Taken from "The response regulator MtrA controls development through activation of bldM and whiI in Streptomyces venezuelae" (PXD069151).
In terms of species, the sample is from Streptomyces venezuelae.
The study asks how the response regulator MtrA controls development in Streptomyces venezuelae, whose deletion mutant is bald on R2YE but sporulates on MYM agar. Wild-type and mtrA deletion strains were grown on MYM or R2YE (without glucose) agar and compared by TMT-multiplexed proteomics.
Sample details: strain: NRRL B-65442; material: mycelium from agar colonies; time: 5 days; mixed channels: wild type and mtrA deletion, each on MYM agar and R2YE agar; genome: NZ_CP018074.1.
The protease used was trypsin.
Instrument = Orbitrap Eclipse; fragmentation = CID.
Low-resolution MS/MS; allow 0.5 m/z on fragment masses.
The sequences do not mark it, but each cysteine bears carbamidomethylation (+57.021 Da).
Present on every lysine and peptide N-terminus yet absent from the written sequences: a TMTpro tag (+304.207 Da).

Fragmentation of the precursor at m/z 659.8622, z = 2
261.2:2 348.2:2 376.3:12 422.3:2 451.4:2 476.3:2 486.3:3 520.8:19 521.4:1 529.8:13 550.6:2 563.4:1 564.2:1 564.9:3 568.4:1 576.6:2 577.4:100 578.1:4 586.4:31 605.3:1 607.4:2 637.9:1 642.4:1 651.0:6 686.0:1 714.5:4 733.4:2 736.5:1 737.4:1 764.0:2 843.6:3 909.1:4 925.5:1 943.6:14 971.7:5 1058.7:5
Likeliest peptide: APLGAEQSLE - very high
Mass error: -0.2 ppm
Measured neutral mass: 1317.710 Da
Termini: one end was not made by the enzyme
Order taken from the database: P2-L3, G4-A5, L9-E10
Fragment matches:
261.2  y2
348.2  y3
376.3  b1
476.3  y4
586.4  b3
651.0  precursor-H2O++
714.5  b5
733.4  y7
843.6  b6
943.6  y9
971.7  b7
1058.7  b8